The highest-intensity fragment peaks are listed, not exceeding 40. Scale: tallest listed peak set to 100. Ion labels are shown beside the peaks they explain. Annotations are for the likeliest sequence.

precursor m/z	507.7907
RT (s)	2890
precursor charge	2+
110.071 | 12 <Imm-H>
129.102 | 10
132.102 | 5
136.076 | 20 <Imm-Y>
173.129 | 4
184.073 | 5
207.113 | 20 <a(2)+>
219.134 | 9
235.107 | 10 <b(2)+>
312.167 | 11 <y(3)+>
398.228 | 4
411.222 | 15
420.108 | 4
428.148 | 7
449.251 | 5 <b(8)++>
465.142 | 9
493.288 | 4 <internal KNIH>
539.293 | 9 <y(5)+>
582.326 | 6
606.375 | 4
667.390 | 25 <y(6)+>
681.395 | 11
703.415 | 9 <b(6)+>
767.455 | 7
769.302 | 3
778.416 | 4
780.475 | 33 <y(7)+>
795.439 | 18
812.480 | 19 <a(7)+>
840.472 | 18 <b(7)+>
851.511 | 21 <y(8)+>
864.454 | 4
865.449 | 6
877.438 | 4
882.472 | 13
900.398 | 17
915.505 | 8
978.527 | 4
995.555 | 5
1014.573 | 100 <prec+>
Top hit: YAIKNIHGV (prob. 99%)
PTMs: none
Explained intensity: 63%
Protein: Dynamin-2 (DNM2, P50570)
Position in protein: 390-398
Probable co-eluting peptide: KPIQDVNSL [z=2] - y(1)+ 132.10, y(2)+ 219.13, b(5)+ 582.33, b(6)+ 681.40, b(7)+ 795.44, b(8)+ 882.47

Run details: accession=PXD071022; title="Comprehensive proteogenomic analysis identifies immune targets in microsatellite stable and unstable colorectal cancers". The specimen is from Homo sapiens. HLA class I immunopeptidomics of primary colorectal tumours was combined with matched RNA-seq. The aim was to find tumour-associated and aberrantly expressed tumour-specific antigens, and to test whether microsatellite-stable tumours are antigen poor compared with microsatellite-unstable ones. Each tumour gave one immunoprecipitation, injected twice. Sample details: material: primary tumor tissue (rectum); clinical group: rectum adenocarcinoma; extract: HLA class I peptides (W6/32 immunoprecipitation). The experiment did not involve protease digestion of the sample. Instrument: Orbitrap Ascend.